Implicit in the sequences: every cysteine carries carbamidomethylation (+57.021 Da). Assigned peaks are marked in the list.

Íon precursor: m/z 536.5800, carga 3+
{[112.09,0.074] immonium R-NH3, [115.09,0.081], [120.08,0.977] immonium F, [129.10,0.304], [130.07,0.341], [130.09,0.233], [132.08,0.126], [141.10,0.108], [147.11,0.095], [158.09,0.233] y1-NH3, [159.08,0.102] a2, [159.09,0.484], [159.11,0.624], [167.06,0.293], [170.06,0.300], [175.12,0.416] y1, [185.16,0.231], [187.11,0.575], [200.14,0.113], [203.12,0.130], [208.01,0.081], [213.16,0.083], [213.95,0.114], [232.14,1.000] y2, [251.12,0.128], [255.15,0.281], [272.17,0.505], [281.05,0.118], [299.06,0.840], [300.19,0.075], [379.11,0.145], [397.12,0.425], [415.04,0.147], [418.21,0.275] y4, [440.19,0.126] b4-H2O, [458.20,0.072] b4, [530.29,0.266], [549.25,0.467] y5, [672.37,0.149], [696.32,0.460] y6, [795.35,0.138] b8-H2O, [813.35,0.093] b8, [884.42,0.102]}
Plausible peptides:
  EGRDPNGSVFMADGR, confident, 99%
PTMs: none
Molecular formula: C65H102N22O24S
Matched intensity: 37%
Cleavages seen: 7 of 14
Stretches of unproven order: E1-D4, P5-S8, A12-D13

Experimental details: The biological material was derived from Microbacterium sp. LEw-1055. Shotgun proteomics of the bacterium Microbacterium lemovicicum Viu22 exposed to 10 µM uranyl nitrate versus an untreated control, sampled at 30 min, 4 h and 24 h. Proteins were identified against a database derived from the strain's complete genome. Experimental condition: strain: Viu22. Proteolysis: trypsin. Acquisition was done on Q Exactive HF.